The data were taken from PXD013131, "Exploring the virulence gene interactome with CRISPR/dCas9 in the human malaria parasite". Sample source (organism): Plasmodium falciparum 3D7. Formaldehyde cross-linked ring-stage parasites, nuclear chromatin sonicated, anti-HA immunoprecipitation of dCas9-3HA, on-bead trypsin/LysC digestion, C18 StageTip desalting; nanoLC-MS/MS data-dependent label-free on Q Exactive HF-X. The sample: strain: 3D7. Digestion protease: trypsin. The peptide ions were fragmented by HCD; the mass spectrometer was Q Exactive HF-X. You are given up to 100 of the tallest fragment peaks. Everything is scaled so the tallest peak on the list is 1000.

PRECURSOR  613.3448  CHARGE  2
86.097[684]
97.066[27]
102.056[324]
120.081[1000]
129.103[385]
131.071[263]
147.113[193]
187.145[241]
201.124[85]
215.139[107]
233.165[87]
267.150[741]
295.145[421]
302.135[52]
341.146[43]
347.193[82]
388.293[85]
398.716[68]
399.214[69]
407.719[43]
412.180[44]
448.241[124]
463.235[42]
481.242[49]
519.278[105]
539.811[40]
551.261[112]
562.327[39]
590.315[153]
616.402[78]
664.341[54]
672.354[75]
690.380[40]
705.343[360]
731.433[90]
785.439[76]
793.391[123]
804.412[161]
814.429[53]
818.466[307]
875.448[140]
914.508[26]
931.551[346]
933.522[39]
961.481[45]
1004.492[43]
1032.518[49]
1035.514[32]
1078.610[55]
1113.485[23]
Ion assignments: 86.10 [imm. L/I]; 120.08 [imm. F]; 129.10 [y1-H2O+]; 147.11 [y1+]; 201.12 [int(LS)]; 267.15 [a2+]; 295.15 [b2+]; 388.29 [y3+]; 539.81 [y9++]; 616.40 [y5+]; 731.43 [y6+]; 818.47 [y7+]; 931.55 [y8+]; 1078.61 [y9+]
Matches: {"FFLSDLDKLK": "99%"}
Modified residues: none
Chemical formula: C59H92N12O16
Theoretical neutral mass: 1224.6754 Da
Explained intensity: 57%
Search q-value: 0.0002
Protein: Rhoptry neck protein 3 (PF3D7_1252100, Q8I4R5)
Probably mixed in: TLKGETTTEAVDAATAEK, 3+, precursor 612.65. Ions: 215.14 [b2+]; 347.19 [y3+]; 448.24 [y4+]; 519.28 [y5+]; 590.32 [y6+]; 705.34 [y7+]; 804.41 [y8+]; 875.45 [y9+]; 961.48 [b9+]; 1004.49 [y10+]; 1032.52 [b10+]